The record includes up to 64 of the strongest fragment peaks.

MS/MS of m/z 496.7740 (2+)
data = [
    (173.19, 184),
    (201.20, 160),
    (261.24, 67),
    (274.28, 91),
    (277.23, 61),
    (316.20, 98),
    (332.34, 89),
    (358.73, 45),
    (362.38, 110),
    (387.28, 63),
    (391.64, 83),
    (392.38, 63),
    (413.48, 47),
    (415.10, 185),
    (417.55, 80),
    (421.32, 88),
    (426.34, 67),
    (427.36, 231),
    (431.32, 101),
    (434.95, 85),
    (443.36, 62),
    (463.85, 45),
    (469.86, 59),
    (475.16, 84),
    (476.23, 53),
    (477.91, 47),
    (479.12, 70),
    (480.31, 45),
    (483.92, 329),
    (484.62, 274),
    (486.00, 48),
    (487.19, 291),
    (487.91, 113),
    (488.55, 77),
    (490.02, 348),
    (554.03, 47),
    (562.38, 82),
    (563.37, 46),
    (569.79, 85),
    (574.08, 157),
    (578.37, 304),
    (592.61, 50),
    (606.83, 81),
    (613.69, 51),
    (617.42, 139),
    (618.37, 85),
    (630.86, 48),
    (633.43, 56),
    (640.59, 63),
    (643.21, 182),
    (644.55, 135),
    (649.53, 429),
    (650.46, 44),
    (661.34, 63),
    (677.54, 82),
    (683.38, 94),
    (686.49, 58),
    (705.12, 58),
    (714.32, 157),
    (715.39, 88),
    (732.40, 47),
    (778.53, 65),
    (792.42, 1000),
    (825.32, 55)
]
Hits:
- SIDVFVANK (99%)
Mods: none
Molecular formula: C45H73N11O14
Error: -0.4 ppm
Explained intensity: 32%
Observed mass: 991.533 Da
Stretches of unproven order: S1-I2, N8-K9
Peak labels:
| m/z | ion |
|---|---|
| 261.24 | y2 |
| 332.34 | y3 |
| 431.32 | y4 |
| 578.37 | y5 |
| 677.54 | y6 |
| 792.42 | y7 |
| 201.20 | b2 |
| 316.20 | b3 |
| 562.38 | b5 |
| 661.34 | b6 |
| 732.40 | b7 |
| 173.19 | a2 |
| 387.28 | a4 |
| 633.43 | a6 |
| 487.91 | precursor-H2O++ |

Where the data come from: Species listed for the study: Bathymodiolus thermophilus and Bathymodiolus azoricus. Sample conditions: material: gill tissue. Enzyme used for proteolysis: trypsin. The fragment scans are low resolution (about ±0.5 m/z).